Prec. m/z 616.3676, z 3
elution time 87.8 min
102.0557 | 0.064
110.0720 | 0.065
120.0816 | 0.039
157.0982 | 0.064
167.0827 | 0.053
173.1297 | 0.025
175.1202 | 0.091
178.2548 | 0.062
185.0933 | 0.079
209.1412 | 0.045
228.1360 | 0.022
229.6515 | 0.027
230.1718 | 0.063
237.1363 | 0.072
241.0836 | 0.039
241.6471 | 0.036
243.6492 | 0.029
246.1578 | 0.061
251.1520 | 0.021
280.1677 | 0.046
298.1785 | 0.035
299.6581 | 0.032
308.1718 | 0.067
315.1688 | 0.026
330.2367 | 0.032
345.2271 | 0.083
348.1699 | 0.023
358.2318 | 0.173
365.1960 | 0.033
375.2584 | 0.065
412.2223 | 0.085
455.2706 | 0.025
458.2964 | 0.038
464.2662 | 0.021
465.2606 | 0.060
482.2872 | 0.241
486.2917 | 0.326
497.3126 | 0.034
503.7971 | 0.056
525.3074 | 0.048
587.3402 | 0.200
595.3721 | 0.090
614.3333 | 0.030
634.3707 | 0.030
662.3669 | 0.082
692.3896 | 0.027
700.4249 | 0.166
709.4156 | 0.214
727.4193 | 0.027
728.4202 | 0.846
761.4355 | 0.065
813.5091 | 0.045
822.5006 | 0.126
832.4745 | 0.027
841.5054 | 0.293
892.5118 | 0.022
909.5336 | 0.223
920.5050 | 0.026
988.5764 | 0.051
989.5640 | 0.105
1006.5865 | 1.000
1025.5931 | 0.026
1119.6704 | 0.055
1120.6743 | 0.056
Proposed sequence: [+229.1629]-QQEIIPSLNIHVAR
Conf.: firm, 99%
Modified residues: a TMT 6/10/11-plex tag on the N-terminus
Monoisotopic mass: 1846.0628 Da
Error: +9.8 ppm
Explained intensity: 91%
Bond coverage: 12 of 13
Organism: Desulfitobacterium hafniense
Observed mass: 1846.081 Da
Order not fixed by the main ion series: E3-I4
Peak annotations:
- 102.0557: imm E
- 110.0720: imm H
- 157.0982: int PS-CO
- 167.0827: int PS-H2O
- 175.1202: y1
- 185.0933: int PS
- 209.1412: int HV-CO
- 228.1360: int LN
- 230.1718: tag ion
- 237.1363: int HV
- 241.6471: y4(2+)
- 246.1578: y2
- 251.1520: int IH
- 280.1677: int IPS-H2O
- 298.1785: int IPS
- 308.1718: int HVA
- 315.1688: int SLN
- 330.2367: a1
- 345.2271: y3
- 358.2318: b1
- 365.1960: int NIH
- 412.2223: int PSLN
- 455.2706: y8(2+)
- 458.2964: a2
- 464.2662: int NIHV
- 465.2606: y4-NH3
- 482.2872: y4
- 486.2917: b2
- 503.7971: y9(2+)
- 525.3074: int PSLNI
- 587.3402: a3
- 595.3721: y5
- 662.3669: int PSLNIH
- 692.3896: y6-NH3
- 700.4249: a4
- 709.4156: y6
- 728.4202: b4
- 813.5091: a5
- 822.5006: y7
- 841.5054: b5
- 892.5118: y8-NH3
- 909.5336: y8
- 988.5764: y9-H2O
- 989.5640: y9-NH3
- 1006.5865: y9
- 1025.5931: b7
- 1119.6704: y10
- 1120.6743: b8-H2O

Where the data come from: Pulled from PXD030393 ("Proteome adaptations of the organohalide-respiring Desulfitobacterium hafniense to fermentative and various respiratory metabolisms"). In terms of species, the sample is from Desulfitobacterium hafniense DCB-2. Proteolytic enzyme: trypsin. Mass spectrometer: Orbitrap Fusion Lumos. Fragmentation method: HCD.